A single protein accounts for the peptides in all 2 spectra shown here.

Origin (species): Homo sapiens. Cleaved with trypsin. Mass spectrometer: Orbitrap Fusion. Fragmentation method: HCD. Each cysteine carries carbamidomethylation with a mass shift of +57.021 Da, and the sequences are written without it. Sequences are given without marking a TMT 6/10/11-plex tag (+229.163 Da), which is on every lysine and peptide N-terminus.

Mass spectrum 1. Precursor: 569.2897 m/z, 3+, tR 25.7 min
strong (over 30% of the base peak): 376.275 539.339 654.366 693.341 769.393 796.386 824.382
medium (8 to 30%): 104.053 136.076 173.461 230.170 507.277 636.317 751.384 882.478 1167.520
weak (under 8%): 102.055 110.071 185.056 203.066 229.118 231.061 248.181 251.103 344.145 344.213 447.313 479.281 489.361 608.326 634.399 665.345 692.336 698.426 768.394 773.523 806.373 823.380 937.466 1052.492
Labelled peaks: 693.341 -> b4 | 824.382 -> b5 | 769.393 -> y4 | 376.275 -> y1 | 539.339 -> y2 | 654.366 -> y3 | 796.386 -> a5 | 230.170 -> tag ion | 136.076 -> immonium Y | 104.053 -> immonium M | 636.317 -> b3 | 507.277 -> b2 | 882.478 -> y5 | 1167.520 -> b8 | 751.384 -> y4-H2O | 344.213 -> b1 | 229.118 -> internal-ID | 937.466 -> b6 | 344.145 -> internal-IDN[Deamidated] | 479.281 -> a2 | 231.061 -> internal-DN[Deamidated] | 203.066 -> internal-DN[Deamidated]-CO | 1052.492 -> b7 | 806.373 -> b5-H2O | 665.345 -> a4 | 102.055 -> immonium E | 608.326 -> a3
Peptide call: NYEGMIDN[Deamidated]YK
Match probability: 99%

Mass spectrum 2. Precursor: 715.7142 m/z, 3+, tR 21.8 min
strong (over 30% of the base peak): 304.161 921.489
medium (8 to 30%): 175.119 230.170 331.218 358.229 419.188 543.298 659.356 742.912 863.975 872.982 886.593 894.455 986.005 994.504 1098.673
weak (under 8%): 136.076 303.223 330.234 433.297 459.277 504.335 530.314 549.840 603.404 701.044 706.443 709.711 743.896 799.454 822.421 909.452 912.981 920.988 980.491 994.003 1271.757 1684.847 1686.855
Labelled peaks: 304.161 -> y2 | 921.489 -> b12^2+ | 230.170 -> tag ion | 175.119 -> y1 | 659.356 -> b4 | 863.975 -> b11^2+ | 742.912 -> b9^2+ | 419.188 -> y3 | 358.229 -> b1 | 986.005 -> b13^2+ | 894.455 -> y13^2+ | 799.454 -> b10^2+ | 709.711 -> parent-H2O^3+ | 743.896 -> y10^2+ | 822.421 -> b5 | 459.277 -> b2 | 1686.855 -> y12 | 530.314 -> b3 | 136.076 -> immonium Y | 980.491 -> b7 | 330.234 -> a1 | 909.452 -> b6 | 912.981 -> b12-NH3^2+
Peptide call: QTAEYSAFKLEN[Deamidated]ER
Match probability: 99%

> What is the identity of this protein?
Outer dense fiber protein 2 (ODF2, Q5BJF6).

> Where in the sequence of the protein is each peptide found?
QTAEYSAFKLENER (497-510), NYEGMIDNYK (538-547).

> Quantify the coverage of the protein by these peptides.
24/829 residues (3%).